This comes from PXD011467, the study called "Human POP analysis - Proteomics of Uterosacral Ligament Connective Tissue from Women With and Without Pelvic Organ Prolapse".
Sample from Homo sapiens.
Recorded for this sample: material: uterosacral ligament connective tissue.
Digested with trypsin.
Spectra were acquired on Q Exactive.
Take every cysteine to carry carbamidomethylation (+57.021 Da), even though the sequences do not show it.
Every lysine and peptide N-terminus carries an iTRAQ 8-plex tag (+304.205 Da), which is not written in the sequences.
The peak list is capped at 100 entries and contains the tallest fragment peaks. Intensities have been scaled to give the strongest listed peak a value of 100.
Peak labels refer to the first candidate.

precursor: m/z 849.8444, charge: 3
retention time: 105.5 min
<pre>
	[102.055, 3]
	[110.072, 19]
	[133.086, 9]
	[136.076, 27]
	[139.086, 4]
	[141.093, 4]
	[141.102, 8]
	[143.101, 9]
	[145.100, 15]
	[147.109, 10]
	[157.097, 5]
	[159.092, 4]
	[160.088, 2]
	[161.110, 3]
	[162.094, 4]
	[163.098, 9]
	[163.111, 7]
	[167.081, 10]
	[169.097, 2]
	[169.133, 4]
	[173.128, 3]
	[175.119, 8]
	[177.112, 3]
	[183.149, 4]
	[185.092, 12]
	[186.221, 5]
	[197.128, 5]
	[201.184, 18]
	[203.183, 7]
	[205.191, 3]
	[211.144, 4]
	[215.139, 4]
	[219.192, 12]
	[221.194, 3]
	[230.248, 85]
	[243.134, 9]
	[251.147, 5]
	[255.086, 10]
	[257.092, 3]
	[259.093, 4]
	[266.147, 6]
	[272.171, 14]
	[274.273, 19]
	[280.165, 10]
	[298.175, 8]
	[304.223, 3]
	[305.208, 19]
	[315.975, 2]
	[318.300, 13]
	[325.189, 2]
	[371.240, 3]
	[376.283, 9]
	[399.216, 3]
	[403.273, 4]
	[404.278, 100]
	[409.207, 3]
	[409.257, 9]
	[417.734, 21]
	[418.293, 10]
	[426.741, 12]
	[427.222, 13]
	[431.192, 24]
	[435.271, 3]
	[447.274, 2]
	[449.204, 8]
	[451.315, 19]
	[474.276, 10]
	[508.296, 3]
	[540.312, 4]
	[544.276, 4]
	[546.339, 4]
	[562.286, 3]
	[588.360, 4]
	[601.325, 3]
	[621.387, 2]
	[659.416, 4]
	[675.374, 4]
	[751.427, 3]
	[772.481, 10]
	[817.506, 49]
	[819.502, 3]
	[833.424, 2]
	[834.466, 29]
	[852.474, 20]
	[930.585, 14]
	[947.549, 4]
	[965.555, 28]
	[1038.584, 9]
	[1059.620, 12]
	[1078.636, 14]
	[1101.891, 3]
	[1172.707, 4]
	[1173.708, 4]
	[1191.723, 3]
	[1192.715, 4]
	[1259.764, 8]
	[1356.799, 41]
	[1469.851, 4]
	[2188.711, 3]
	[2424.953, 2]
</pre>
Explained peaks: 404.278 b1, 817.506 y7, 1356.799 y12, 834.466 b5-H2O, 965.555 b6, 136.076 immonium Y, 852.474 b5, 110.072 immonium H, 272.171 y2, 1078.636 b7, 930.585 y8, 185.092 internal PS, 1059.620 y9, 167.081 internal PS-H2O, 280.165 internal LPS-H2O, 376.283 a1, 409.257 y7(2+), 243.134 internal LE, 175.119 y1, 449.204 internal PSYT, 298.175 internal LPS, 1259.764 y11, 157.097 internal PS-CO, 197.128 internal PV, 546.339 internal PVLHV, 588.360 b3, 215.139 internal TL, 183.149 internal LP-CO, 947.549 b6-H2O, 169.133 internal PV-CO, 1173.708 b8-H2O, 1172.707 y10, 675.374 internal PSYTLI, 211.144 internal LP, 508.296 y4, 751.427 b4, 1191.723 b8, 102.055 immonium E, 562.286 internal PSYTL, 371.240 y3, 621.387 y5
Proposed sequence: VPSYTLILPSLELPVLHVPR
Confidence: 0.99
Could also be: nothing close
Precursor mass error: -1.1 ppm
Intensity explained: 52%
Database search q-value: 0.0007
Protein: Apolipoprotein B-100 (APOB, P04114)
Position in protein: 3292-3311
Protein's organism: Homo sapiens